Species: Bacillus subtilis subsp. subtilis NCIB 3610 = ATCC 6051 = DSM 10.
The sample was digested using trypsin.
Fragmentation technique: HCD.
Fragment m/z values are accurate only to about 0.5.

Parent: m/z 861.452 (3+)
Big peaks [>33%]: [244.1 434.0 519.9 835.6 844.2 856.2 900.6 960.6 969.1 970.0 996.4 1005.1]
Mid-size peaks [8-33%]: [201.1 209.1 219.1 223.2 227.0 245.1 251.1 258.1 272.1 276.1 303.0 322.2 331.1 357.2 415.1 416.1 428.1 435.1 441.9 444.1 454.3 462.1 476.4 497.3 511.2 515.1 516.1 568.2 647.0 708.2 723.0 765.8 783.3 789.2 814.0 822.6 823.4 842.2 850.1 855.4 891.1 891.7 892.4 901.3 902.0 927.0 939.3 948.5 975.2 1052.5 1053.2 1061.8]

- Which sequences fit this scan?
  MSGWLAHILEQYDNNRLIRPR
Probability: 99%

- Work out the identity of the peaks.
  {"y13++": 844.2, "y15++": 969.1, "y14++": 900.6, "y8++": 519.9, "y2": 272.1, "b4-H2O": 444.1, "b4": 462.1, "b7": 783.3, "y11++": 723.0, "b3": 276.1, "b2": 219.1, "b2-H2O": 201.1, "y3": 428.1}